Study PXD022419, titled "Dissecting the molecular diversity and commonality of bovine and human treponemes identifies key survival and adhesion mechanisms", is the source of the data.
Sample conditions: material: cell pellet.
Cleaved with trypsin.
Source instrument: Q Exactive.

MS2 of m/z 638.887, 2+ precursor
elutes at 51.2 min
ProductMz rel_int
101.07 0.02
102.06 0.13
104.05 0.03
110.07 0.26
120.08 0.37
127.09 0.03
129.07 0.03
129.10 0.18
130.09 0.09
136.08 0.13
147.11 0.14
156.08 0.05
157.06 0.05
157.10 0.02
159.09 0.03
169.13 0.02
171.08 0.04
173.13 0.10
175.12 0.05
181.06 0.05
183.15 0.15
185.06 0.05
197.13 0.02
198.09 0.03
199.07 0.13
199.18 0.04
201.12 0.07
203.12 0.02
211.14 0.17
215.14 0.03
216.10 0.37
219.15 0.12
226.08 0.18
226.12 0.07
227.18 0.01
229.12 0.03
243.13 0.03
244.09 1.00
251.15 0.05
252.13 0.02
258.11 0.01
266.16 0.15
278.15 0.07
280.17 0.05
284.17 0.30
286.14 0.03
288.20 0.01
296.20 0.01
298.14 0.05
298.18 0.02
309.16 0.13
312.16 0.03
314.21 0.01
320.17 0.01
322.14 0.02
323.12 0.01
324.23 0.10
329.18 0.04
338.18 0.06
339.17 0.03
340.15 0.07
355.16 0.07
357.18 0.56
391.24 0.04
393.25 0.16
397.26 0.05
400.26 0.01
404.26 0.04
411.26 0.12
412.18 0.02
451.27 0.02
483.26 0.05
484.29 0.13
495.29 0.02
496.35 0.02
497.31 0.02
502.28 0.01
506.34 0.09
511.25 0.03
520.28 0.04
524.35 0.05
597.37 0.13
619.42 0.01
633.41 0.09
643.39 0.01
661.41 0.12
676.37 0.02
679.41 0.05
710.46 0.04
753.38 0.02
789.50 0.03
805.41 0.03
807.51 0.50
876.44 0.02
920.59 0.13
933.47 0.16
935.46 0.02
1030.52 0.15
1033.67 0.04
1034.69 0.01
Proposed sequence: NEIIPIISLHK
Probability: 99%
Mods: none | Molecular formula: C59H101N15O16 | Bond coverage: 9 of 10 | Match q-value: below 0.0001 | Protein: Chemotaxis protein CheW (HMPREF9195_01884, A0AA87NQJ6) | Measured neutral mass: 1275.759 Da
Identified fragments:
ion	m/z
b2	244.09
b3	357.18
y7	807.51
a2	216.10
y2	284.17
imm. H	110.07
y1-H2O	129.10
b2-H2O	226.08
int(IP)	211.14
int(IP-CO)	183.15
y2-H2O	266.16
y1	147.11
y8	920.59
imm. E	102.06
y4	484.29
y5	597.37
int(PIISLH)	661.41
int(PIIS)	411.26
int(IIP)	324.23
int(IS-CO)	173.13
y1-NH3	130.09
b3-NH3	340.15
int(IS)	201.12
int(SLH)	338.18
y3	397.26
int(LH)	251.15
int(PIISL)	524.35
int(II-CO)	199.18
y6	710.46
a3	329.18
y7++	404.26
y9	1033.67
b3-H2O	339.17
int(EI-CO)	215.14
y7-H2O	789.50
int(EI)	243.13
int(ISLH)	451.27
int(II)	227.18
int(IIS-H2O)	296.20
int(IIS)	314.21
int(SLH-H2O)	320.17
Probable second peptide in the scan: VFPGAEGVEIMK, 2+, precursor 638.84. Ions: y2 278.15, y3 391.24, y4 520.28, y6 676.37, y7 805.41, y9 933.47